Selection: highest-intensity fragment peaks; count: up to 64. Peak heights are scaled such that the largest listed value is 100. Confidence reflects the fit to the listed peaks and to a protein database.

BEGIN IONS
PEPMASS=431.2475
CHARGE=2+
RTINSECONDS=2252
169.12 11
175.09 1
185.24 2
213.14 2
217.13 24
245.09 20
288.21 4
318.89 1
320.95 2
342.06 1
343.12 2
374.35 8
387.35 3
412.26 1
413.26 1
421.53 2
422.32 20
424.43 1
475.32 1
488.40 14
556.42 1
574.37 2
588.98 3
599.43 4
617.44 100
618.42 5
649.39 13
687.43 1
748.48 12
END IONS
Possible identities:
* IMETVLR: 99%
Modifications: none | Molecular formula: C37H68N10O11S | Error: +1.7 ppm | Explained intensity: 82% | Backbone bonds with an ion: 6 of 6 | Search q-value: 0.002 | Protein match: Oxaloacetate decarboxylase, alpha subunit (SAMN02745229_02299, A0A1M5ZJA4) | Precursor neutral mass: 860.480 Da
Interpreted peaks: a2 (217.13), b2 or y4²⁺ (245.09), y2 (288.21), b3 (374.35), y3 (387.35), parent-H2O²⁺ (422.32), b4 (475.32), y4 (488.40), b5 (574.37), y5-H2O (599.43), y5 (617.44), y5+i (618.42), b6 (687.43), y6 (748.48)

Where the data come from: Sample details: medium: YCFA medium. Protein digestion was performed with trypsin. Peptides were fragmented with CID. Expect fragment mass errors of up to 0.5 m/z.